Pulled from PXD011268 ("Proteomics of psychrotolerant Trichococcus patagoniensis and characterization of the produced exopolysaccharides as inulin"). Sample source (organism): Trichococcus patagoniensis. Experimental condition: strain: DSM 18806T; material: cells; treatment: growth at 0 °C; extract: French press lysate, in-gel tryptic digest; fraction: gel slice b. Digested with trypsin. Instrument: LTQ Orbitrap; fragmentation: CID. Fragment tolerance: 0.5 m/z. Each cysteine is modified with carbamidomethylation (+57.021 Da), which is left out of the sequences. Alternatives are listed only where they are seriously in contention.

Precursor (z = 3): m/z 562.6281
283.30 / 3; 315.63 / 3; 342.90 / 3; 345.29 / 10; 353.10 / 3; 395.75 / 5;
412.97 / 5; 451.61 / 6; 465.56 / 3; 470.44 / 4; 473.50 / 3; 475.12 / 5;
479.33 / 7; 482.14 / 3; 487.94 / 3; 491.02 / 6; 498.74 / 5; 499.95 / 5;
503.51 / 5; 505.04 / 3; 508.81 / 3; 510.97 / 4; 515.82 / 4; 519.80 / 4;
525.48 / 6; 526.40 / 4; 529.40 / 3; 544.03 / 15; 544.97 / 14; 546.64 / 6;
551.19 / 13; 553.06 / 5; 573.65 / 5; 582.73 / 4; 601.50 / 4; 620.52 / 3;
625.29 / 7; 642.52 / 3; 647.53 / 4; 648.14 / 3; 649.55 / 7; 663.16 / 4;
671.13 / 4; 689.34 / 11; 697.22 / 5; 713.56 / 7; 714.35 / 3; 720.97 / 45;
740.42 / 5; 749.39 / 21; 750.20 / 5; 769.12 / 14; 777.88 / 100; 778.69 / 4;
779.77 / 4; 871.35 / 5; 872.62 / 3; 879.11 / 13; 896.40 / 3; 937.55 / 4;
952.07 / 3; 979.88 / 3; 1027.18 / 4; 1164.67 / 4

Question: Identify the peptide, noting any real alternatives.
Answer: MNFENLFTPFKIGK [90%]

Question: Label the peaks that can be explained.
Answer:
777.88: y13^2
720.97: y12^2
749.39: b6
769.12: y13-18^2
689.34: y6
395.75: y7^2
750.20: b6 iso1
937.55: y8
647.53: y11^2
1164.67: y10
896.40: b7

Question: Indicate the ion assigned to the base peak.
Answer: Identity of m/z 777.88: y13^2 - the last 13 residues (NFENLFTPFKIGK), charge 2+.

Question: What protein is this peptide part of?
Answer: 2,4-dienoyl-CoA reductase-like NADH-dependent reductase (Old Yellow Enzyme family) (C8U37_11831, A0A2T5IEG9), residues 1 to 14.

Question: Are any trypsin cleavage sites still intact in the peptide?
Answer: 1 altogether: after K11.